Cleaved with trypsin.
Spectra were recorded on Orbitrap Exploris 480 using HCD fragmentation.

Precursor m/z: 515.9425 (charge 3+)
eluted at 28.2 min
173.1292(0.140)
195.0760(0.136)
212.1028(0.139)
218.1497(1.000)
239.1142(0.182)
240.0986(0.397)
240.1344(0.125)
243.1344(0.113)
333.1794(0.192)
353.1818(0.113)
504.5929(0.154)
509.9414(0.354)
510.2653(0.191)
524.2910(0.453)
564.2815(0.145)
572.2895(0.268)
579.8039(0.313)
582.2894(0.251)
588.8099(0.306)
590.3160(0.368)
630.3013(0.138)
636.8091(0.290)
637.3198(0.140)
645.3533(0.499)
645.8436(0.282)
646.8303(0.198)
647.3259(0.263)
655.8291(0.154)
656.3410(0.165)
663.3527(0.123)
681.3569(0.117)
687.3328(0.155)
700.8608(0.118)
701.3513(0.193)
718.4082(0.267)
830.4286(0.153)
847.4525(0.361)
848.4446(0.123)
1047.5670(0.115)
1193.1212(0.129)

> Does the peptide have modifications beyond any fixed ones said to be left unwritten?
Modifications to report: none.

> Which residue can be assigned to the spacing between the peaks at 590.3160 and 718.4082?
Observed 128.0922, residue mass 128.0950, matched to lysine (K).

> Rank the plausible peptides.
QQLETVEKEKDAK (99%)

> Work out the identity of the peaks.
y2	218.1497
y11(2+)	645.3533
y9(2+)	524.2910
b2-NH3	240.0986
y5	590.3160
y7	847.4525
precursor-H2O(3+)	509.9414
y10-H2O(2+)	579.8039
y10(2+)	588.8099
y6	718.4082
b5-H2O	582.2894
y3	333.1794
precursor-NH3(3+)	510.2653
b2-H2O	239.1142
b11-H2O(2+)	655.8291
y7-NH3	830.4286
y12-NH3(2+)	700.8608
b6-H2O	681.3569
y9	1047.5670
b3-NH3	353.1818
int. LE	243.1344

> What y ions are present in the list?
y2, y3, y5, y6, y7, y9, y10 and y11.

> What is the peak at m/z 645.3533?
Identity of m/z 645.3533: y11(2+) - the last 11 residues (LETVEKEKDAK), charge 2+.

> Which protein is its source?
Nuclear mitotic apparatus protein 1 (Numa1, E9Q7G0), residues 598 to 610.

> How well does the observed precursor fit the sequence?
The theoretical value, m/z 515.9421, yields a relative error of +0.7 ppm.